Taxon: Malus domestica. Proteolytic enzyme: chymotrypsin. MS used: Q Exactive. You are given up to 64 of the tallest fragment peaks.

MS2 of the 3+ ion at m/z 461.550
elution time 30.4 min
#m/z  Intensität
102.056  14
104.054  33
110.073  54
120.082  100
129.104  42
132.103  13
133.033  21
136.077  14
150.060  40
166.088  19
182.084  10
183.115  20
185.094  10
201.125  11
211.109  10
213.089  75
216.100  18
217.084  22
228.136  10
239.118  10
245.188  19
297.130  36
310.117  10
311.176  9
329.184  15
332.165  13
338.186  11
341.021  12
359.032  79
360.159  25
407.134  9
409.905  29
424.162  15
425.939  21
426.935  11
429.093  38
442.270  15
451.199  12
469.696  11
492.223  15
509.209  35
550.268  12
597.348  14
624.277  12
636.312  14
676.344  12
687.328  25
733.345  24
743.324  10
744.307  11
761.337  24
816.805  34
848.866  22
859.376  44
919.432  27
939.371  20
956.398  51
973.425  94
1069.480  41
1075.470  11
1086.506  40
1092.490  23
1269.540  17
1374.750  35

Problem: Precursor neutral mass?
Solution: It comes to 1381.628 Da, via (m/z − 1.00728) × 3.

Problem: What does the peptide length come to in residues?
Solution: Residues: 12.

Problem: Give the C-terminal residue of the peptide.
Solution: Methionine [M].

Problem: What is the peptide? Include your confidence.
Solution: LNGDHVTHPDFM
Match confidence: 99%
Close rivals: none close

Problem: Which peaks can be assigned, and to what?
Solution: [(104.054, "immonium M"), (110.073, "immonium H"), (120.082, "immonium F"), (150.060, "y1"), (211.109, "b2-NH3"), (228.136, "b2"), (297.130, "y2"), (310.117, "int. GDH"), (338.186, "int. HVT"), (360.159, "int. PDF"), (424.162, "int. NGDH"), (451.199, "int. THPD"), (492.223, "y8++"), (509.209, "y4"), (636.312, "b6"), (1069.480, "b10-NH3"), (1086.506, "b10"), (1269.540, "y11")]